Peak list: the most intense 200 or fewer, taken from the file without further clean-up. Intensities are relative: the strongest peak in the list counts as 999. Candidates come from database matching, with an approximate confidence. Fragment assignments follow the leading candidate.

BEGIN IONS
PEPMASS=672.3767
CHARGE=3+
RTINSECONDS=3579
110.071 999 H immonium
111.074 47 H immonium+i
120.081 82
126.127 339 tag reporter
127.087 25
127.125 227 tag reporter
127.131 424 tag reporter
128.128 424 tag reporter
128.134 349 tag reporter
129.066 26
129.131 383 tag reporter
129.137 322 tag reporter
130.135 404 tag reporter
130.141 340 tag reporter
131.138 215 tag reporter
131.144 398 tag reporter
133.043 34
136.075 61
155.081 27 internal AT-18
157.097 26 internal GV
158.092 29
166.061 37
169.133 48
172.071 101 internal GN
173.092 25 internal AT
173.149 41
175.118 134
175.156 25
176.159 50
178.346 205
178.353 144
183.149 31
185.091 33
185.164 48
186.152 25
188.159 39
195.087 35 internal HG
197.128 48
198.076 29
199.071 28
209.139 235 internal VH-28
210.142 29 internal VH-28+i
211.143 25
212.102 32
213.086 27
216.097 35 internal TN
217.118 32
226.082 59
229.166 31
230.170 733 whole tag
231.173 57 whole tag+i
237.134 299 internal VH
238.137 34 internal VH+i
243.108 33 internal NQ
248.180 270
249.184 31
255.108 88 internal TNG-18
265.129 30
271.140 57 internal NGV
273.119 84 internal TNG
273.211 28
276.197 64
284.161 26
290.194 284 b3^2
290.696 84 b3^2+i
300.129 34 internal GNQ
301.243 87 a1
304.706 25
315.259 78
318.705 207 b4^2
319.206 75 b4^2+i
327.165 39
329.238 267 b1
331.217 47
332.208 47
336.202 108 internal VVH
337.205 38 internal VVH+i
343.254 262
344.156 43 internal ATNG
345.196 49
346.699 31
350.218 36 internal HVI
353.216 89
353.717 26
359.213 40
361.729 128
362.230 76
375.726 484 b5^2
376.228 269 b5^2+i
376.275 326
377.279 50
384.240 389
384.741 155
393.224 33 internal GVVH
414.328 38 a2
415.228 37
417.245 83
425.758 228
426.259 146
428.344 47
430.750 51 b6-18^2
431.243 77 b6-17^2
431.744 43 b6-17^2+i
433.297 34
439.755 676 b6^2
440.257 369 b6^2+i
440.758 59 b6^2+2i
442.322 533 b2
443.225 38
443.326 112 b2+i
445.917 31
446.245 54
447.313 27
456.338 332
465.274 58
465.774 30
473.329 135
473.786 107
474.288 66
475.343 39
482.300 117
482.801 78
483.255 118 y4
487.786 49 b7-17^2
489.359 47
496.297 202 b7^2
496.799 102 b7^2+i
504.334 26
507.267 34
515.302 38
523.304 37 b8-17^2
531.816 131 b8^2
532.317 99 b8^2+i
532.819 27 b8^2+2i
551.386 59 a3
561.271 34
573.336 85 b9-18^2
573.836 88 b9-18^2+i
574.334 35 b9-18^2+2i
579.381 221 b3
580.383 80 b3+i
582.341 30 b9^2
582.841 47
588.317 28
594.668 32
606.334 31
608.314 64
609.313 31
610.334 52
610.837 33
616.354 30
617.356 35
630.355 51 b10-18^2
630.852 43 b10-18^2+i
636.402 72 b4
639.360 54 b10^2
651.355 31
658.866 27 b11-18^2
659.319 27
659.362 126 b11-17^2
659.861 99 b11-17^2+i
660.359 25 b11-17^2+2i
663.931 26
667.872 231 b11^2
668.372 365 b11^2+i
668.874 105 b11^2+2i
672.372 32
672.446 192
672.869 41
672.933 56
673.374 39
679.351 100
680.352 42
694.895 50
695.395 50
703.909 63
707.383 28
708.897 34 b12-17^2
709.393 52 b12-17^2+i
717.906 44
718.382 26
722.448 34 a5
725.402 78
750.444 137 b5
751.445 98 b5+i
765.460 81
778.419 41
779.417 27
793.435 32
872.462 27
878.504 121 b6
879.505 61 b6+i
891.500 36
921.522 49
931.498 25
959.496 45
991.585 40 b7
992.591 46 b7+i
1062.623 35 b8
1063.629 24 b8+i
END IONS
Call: [TMT6plex]-VIHGNQIATNGVVHVID, probability 99%
Calculated mass: 2014.1163 Da | Mass error: -4.0 ppm | Share of listed intensity explained: 66% | Protein: Periostin (Postn, Q62009) | Precursor neutral mass: 2014.108 Da | Order not fixed by the main ion series: H14-D17

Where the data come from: Organisms in this study: Homo sapiens and Mus musculus. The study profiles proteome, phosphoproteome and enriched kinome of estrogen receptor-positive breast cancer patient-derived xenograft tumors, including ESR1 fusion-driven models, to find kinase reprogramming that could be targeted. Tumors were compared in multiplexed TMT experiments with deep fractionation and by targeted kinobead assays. Experimental condition: material: patient-derived xenograft tumor; clinical group: ER-positive breast cancer; fraction: 04. For digestion, trypsin was used. Fragmentation by HCD; spectra measured on LTQ Orbitrap.